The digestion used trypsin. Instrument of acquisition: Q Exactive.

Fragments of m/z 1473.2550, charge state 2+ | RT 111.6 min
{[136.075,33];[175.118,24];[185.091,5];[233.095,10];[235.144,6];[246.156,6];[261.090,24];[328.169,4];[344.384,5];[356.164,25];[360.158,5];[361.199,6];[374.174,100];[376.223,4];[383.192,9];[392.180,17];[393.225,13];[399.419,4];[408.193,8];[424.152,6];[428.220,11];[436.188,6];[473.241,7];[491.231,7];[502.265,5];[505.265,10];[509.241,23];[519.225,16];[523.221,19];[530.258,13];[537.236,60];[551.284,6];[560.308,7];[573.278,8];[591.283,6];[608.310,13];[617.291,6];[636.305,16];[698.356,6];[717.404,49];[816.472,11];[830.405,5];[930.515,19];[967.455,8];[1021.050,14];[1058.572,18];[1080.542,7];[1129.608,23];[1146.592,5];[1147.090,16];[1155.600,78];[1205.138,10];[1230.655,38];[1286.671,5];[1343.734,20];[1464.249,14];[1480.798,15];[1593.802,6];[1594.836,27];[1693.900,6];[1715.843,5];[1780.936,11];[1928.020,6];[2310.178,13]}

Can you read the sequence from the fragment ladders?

Charge 2+ and m/z 1473.2550 put the neutral mass of the precursor at 2944.495 Da.

The y ladder begins at 19.018 (water plus a proton) and is read from the C-terminus:
y1 175.118: +156.100 = R
y2 246.156: +71.038 = A
y3 393.225: +147.069 = F
y? 717.404: +324.179 = a stretch that the mass alone does not identify
y? 816.472: +99.068 = V
y? 930.515: +114.043 = N
y? 1058.572: +128.057 = Q
y? 1129.608: +71.036 = A
y? 1230.655: +101.047 = T
y? 1343.734: +113.079 = L/I
y? 1480.798: +137.064 = H
y? 1594.836: +114.038 = N
y? 1693.900: +99.064 = V
y? 1780.936: +87.036 = S
y? 1928.020: +147.084 = F
Between the last y ion and the whole peptide (MH+): 1017.48 = a stretch that the mass alone does not identify

b series (read from the N-terminus; start 1.007, a proton):
b2 261.090: +260.083 = tentatively E + M, order unknown
b3 374.174: +113.084 = L/I
b4 537.236: +163.062 = Y
b5 636.305: +99.069 = V
b? 1715.843: +1079.538 = a stretch that the mass alone does not identify

From b 636.305, y 1928.020 and the neutral mass: 382.19 = a stretch that the mass alone does not identify

The steps fix {260.083}LYV{382.19}FSVNHLTAQNV{324.179}FAR, where a mass stands for residues that they leave open. I and L are not distinguished.

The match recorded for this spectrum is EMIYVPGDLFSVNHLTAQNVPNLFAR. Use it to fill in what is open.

Gap 260.083 -> EM (260.083)
Gap 382.19 -> PGDL (382.185)
Gap 324.179 -> PNL (324.180)
Whole peptide: calculated 2944.491 Da, measured 2944.495.

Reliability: very strong
Fragment annotation: imm. Y 136.08, y1 175.12, a2 233.10, y2 246.16, b2 261.09, b3-18 356.16, b3 374.17, int(IYV) 376.22, int(PGDL) 383.19, y3 393.23, int(MIY) 408.19, a4 509.24, b4-18 519.23, int(PGDLF) 530.26, b4 537.24, a5 608.31, int(PGDLFS) 617.29, b5 636.31, y6 717.40, y7 816.47, y8 930.52, y18^2 1021.05, y9 1058.57, y10 1129.61, y21-18^2 1146.59, y21-17^2 1147.09, y21^2 1155.60, y22^2 1205.14, y11 1230.66, y23^2 1286.67, y12 1343.73, prec-18^2 1464.25, y13 1480.80, y14 1594.84, y15 1693.90, b15 1715.84, y16 1780.94, y17 1928.02, y21 2310.18